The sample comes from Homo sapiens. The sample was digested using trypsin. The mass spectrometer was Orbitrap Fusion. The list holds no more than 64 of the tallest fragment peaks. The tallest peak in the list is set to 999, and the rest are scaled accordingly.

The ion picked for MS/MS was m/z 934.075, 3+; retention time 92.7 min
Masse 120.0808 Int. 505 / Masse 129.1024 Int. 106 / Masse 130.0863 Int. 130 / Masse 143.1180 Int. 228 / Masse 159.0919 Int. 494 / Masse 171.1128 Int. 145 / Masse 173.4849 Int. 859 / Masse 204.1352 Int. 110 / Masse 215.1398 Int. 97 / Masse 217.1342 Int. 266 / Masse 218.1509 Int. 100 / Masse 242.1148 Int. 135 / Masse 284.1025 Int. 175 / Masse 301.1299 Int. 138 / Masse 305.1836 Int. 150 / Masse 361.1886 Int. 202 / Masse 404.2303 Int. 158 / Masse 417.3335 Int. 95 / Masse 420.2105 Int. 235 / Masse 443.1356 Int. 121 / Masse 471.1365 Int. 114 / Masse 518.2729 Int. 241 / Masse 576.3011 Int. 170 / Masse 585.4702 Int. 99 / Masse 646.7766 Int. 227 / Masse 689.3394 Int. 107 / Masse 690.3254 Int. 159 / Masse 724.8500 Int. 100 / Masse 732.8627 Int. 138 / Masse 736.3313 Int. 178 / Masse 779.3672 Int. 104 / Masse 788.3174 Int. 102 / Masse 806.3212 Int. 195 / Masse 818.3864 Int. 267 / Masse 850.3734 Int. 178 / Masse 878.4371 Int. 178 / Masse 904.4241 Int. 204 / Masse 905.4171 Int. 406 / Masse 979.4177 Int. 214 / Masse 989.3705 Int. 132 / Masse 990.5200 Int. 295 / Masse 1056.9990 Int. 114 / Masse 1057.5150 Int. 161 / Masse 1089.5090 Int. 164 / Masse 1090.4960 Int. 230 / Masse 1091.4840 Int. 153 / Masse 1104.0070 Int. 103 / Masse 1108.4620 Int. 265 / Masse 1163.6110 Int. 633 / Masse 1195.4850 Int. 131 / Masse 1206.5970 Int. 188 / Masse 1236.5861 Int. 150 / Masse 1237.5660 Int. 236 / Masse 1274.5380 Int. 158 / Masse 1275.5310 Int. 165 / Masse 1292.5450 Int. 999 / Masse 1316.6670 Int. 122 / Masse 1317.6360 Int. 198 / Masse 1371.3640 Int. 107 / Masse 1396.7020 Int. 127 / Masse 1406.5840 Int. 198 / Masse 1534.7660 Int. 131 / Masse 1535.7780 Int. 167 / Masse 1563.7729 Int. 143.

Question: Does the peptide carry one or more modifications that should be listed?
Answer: Yes. Modification(s): carbamidomethylation on C19.

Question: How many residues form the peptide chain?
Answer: Number of residues: 25.

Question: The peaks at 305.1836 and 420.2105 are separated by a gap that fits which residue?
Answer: It works out to 115.0269, which fits aspartate (D) (residue mass 115.0269).

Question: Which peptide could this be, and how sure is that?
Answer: AVEEDDFVVGFWNPSEENC(+57.02)GVDTGK
Estimated probability: 0.99
Other contenders: n/a

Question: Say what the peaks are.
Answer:
204.1352: y2
305.1836: y3
420.2105: y4
576.3011: y6
736.3313: y7
850.3734: y8
979.4177: y9
1108.4620: y10
1195.4850: y11
1292.5450: y12
646.7766: y12^2
1406.5840: y13
171.1128: b2
806.3212: b7
129.1024: y1-18
130.0863: y1-17
1274.5380: y12-18
1275.5310: y12-17
788.3174: b7-18
143.1180: a2
120.0808: immonium F
159.0919: immonium W

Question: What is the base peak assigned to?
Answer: m/z 1292.5450 is y12: the last 12 residues (PSEENCGVDTGK), charge 1+.

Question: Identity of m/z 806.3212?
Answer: mz=806.3212; ion=b7; description=the first 7 residues (AVEEDDF), charge 1+

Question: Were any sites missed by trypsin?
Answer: It has none.

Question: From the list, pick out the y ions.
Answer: y2, y3, y4, y6, y7, y8, y9, y10, y11, y12 and y13.